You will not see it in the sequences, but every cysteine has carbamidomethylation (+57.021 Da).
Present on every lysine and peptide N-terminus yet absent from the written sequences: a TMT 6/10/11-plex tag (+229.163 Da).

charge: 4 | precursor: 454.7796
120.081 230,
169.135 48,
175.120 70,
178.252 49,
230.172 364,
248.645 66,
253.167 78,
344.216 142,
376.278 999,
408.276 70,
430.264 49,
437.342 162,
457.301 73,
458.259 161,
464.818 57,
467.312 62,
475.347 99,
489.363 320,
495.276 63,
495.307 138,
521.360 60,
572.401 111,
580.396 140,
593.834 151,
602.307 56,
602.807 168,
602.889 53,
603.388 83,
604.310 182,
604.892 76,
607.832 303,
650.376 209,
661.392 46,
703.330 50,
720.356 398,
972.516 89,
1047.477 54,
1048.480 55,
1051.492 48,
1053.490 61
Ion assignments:
| m/z | ion |
|---|---|
| 376.28 | y1 +K |
| 489.36 | y2 +I |
| 344.22 | b1 +N |
| 458.26 | b2 +N |
| 720.36 | b4 +FD |
| 495.28 | b6++ +LR |
| 607.83 | b9++ +PAG |
| 703.33 | b4-NH3 |
| 972.52 | b6-NH3 |
| 430.26 | a2 |
| 120.08 | immonium F |
| 230.17 | whole tag |
Proposed sequence: NNFDLRPAGIIK
Probability: 99%
Modifications: only the fixed ones
Elemental formula: C77[13C]8H140N20[15N]2O21
Theoretical neutral mass: 1815.0772 Da
Backbone bonds with an ion: 7 of 11
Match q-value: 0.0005
Source protein: S-adenosylmethionine synthase (metK, B8FSB9)
Position in protein: 343-354

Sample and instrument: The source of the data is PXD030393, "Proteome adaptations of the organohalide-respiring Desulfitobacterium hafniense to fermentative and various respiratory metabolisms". Sample organism: Desulfitobacterium hafniense DCB-2. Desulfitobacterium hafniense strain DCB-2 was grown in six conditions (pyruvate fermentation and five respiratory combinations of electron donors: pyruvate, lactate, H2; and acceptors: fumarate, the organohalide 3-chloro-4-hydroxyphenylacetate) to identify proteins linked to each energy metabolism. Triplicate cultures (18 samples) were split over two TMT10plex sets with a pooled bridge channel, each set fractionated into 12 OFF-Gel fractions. Recorded for this sample: strain: DCB-2; material: cells; extract: OFF-Gel peptide fraction; fraction: 12. Digestion of the proteins employed trypsin. Spectra were acquired by HCD fragmentation; the instrument was Orbitrap Fusion Lumos.